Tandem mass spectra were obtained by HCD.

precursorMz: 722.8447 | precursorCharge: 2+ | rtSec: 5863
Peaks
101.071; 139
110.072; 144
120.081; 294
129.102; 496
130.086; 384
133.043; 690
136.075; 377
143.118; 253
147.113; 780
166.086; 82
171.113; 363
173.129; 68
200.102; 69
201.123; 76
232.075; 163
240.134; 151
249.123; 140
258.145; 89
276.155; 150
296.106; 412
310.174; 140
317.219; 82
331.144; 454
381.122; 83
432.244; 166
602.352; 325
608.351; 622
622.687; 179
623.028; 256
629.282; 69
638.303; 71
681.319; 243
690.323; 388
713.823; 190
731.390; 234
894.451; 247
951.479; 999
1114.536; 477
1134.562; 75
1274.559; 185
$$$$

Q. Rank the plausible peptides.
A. VAC[Carbamidomethyl]YGYEGIDAVK
Estimated confidence: almost certain

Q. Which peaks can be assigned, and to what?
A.
147.113,y1
317.219,y3
432.244,y4
602.352,y6
731.390,y7
894.451,y8
951.479,y9
1114.536,y10
1274.559,y11
171.113,b2
331.144,b3
129.102,y1-H2O
130.086,y1-NH3
629.282,y11-NH3++
143.118,a2
713.823,precursor-H2O++
232.075,int. AC[Carbamidomethyl]
381.122,int. C[Carbamidomethyl]YG
133.043,imm C(cam)
136.075,imm Y

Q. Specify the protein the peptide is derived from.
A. Eukaryotic translation initiation factor 2 subunit 1 (EIF2S1, P05198), residues 197 to 209.

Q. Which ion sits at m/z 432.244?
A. mz=432.244; ion=y4; description=the last 4 residues (DAVK), charge 1+

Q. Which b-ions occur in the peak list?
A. b2 and b3.

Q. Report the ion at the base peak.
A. m/z 951.479 is identified as y9, representing the last 9 residues (GYEGIDAVK), charge 1+.